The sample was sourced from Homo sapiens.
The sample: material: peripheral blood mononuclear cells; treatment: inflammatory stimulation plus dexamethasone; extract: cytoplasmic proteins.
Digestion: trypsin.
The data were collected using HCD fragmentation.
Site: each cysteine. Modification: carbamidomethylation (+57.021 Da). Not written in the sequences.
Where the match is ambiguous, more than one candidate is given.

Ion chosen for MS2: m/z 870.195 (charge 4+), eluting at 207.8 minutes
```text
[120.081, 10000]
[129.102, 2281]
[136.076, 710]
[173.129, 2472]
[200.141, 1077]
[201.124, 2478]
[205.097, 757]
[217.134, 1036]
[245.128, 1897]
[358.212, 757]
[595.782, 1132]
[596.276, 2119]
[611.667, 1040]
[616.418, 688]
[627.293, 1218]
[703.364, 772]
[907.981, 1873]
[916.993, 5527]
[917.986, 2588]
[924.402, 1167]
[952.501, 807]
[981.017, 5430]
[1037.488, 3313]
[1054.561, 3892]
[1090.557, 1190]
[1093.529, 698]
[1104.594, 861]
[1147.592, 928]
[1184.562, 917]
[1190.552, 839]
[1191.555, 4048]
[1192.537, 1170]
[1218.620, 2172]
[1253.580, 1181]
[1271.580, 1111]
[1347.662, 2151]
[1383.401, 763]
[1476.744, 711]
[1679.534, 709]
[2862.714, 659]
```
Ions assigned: 616.418: y5, 1090.557: y9, 1218.620: y11, 1347.662: y12, 916.993: y16++, 611.667: y16+++, 952.501: y17++, 981.017: y18++, 1054.561: y19++, 703.364: y19+++, 1147.592: y21++, 201.124: b2, 924.402: b9, 1037.488: b10, 1184.562: b11, 1271.580: b12, 129.102: y1-H2O, 907.981: y16-H2O++, 1253.580: b12-H2O, 627.293: b12-H2O++, 173.129: a2, 205.097: int FG, 217.134: int PF-CO, 245.128: int PF, 358.212: int PFL, 120.081: imm F
Top hit: TVIGDHGDELFSVFGAPFLKEGASEEEIRLSK
Confidence in the match: high
PTMs: none | Chemical formula: C156H241N39O51 | Matched intensity: 76% | Cleavages seen: 13 of 31 | Protein's organism: Homo sapiens | Observed mass: 3476.751 Da